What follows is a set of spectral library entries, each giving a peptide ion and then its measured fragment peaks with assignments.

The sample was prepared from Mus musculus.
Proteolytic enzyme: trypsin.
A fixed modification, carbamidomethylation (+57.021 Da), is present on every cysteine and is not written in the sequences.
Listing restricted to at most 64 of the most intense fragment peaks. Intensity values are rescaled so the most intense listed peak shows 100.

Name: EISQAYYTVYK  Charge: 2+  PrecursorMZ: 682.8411
101.071	8	Imm-Q
102.055	7	a1+
105.066	14	?
110.071	9	?
120.081	23	?
129.066	9	?
129.102	27	y1-H2O+
130.086	13	y1-NH3+
136.076	21	Imm-Y
147.113	27	y1+
170.117	4	?
173.129	6	internal IS-CO
175.119	8	?
181.061	5	?
197.128	25	?
198.087	9	internal SQ-H2O
201.123	5	internal IS
212.103	6	?
215.139	100	a2+
216.098	28	internal SQ
225.123	13	b2-H2O+
230.149	4	?
235.106	4	internal AY
242.150	4	?
243.133	14	b2+
248.160	14	?
287.134	11	internal SQA
292.165	4	y2-H2O+
310.176	29	y2+
311.172	8	internal ISQ-H2O
312.155	13	b3-H2O+
327.132	4	internal YY
329.182	6	internal ISQ
346.177	4	?
395.231	6	?
409.244	11	y3+
410.167	6	internal YYT-H2O
422.203	8	?
428.178	5	internal YYT
440.214	7	b4-H2O+
481.205	9	?
499.210	4	?
509.251	9	y8-H2O++
510.293	19	y4+
511.246	10	b5-H2O+
580.276	9	?
598.284	4	?
673.356	25	y5+
673.876	4	?
696.293	4	?
789.385	5	?
795.373	4	?
836.418	29	y6+
856.454	6	?
907.454	35	y7+
941.542	6	?
969.536	10	?
1018.491	10	y8-NH3+
1035.515	6	y8+
1088.617	6	?
1105.518	4	y9-NH3+
1116.604	8	?
1122.547	30	y9+
1123.529	11	?
Conf.: 0.99

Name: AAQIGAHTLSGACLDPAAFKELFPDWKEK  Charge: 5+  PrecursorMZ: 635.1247
101.071	47	Imm-Q
110.072	10	Imm-H
115.087	49	a2+
116.017	12	?
120.081	74	Imm-F
129.102	48	y1-H2O+
133.043	65	Imm-C(cam)
136.075	20	?
141.102	11	internal PA-CO
143.081	39	b2+
159.091	24	Imm-W
159.112	31	?
169.097	15	internal PA
175.119	17	?
187.107	17	?
197.129	12	?
200.103	16	internal AQ
213.086	11	internal DP
229.121	15	?
240.134	28	internal PAA
244.131	11	?
246.127	15	internal CL-CO
271.140	43	b3+
274.121	12	internal CL
359.208	12	?
387.202	15	internal PAAF
389.148	30	internal CLD
401.708	27	y6++
404.250	11	y3+
428.758	14	?
429.257	17	?
438.754	13	?
515.315	12	?
527.258	12	internal PDWK
539.777	11	?
569.304	26	y14+++
590.330	41	y4+
620.312	11	?
626.329	12	?
628.410	14	?
660.359	10	y10++
695.345	15	?
705.360	12	y5+
757.423	16	?
769.404	26	y12++
802.409	80	y6+
804.923	16	y13++
808.431	20	?
853.451	100	y14++
856.514	29	?
857.511	44	?
904.483	18	?
905.498	10	?
910.964	24	y15++
919.470	11	?
949.476	26	y7+
958.567	14	?
967.511	12	y16++
968.470	12	?
1062.561	15	y8+
1078.568	19	b12+
1079.548	11	?
1083.497	10	?
1191.601	20	y9+
Conf.: 0.99

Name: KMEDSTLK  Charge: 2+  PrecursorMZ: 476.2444
101.107	7	a1+
110.072	12	?
112.087	2	?
129.102	100	y1-H2O+
130.086	27	y1-NH3+
133.043	5	?
136.075	9	?
145.096	4	?
147.101	3	?
147.113	40	y1+
157.097	8	?
167.117	9	?
168.446	2	?
171.075	2	?
175.119	16	?
181.058	2	?
187.143	4	?
205.100	8	?
213.333	3	?
215.120	7	?
225.105	5	?
232.139	4	?
233.093	4	?
237.136	3	?
242.184	4	y2-H2O+
260.142	4	b2+
260.196	15	y2+
276.155	2	?
286.103	4	?
308.145	2	?
338.180	2	?
361.246	3	y3+
376.117	6	internal MED
383.202	5	?
412.233	7	?
415.145	6	?
433.154	4	internal EDST
442.278	4	?
448.279	14	y4+
459.214	5	?
467.234	6	parent-H2O++
467.729	24	parent-NH3++
487.182	3	b4-NH3+
504.211	5	b4+
546.182	4	?
563.308	12	y5+
616.312	6	?
627.326	3	?
628.340	5	?
639.244	4	?
657.251	4	?
674.310	5	?
677.282	3	?
692.350	33	y6+
718.371	4	?
777.373	3	?
787.362	5	b7-H2O+
805.372	11	b7+
822.401	2	?
823.386	65	y7+
857.407	4	?
Conf.: 0.99

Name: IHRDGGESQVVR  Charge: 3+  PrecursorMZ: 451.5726
102.055	11	Imm-E
110.072	7	Imm-H
113.072	8	?
115.087	4	?
127.087	4	?
129.102	37	?
130.086	7	?
141.066	18	?
147.113	17	?
158.092	71	y1-NH3+
159.076	5	?
166.052	9	?
169.061	4	?
175.119	19	y1+
183.113	5	?
183.148	4	?
186.087	55	?
198.087	7	?
201.123	84	?
205.100	4	?
229.118	36	?
230.077	5	internal DGG
239.113	5	?
240.098	15	?
257.124	26	?
260.196	25	?
274.186	5	y2+
280.164	19	?
299.135	7	?
302.099	5	?
314.673	10	?
341.108	4	?
344.154	4	?
373.254	6	y3+
399.709	6	?
401.206	9	?
409.194	7	internal HRD
413.877	7	y11+++
416.139	15	?
425.704	4	?
446.260	22	?
462.267	7	?
501.314	4	y4+
527.290	7	?
542.292	5	?
551.784	6	y10++
559.319	84	?
560.315	12	?
561.287	14	b5-H2O+
588.347	7	y5+
620.313	16	y11++
646.351	78	?
658.303	10	?
673.391	15	?
675.330	96	?
699.376	7	y6-H2O+
717.388	100	y6+
774.394	5	?
786.359	18	?
787.350	8	?
788.428	8	?
798.408	27	?
804.372	68	?
831.430	10	y8+
Conf.: 0.99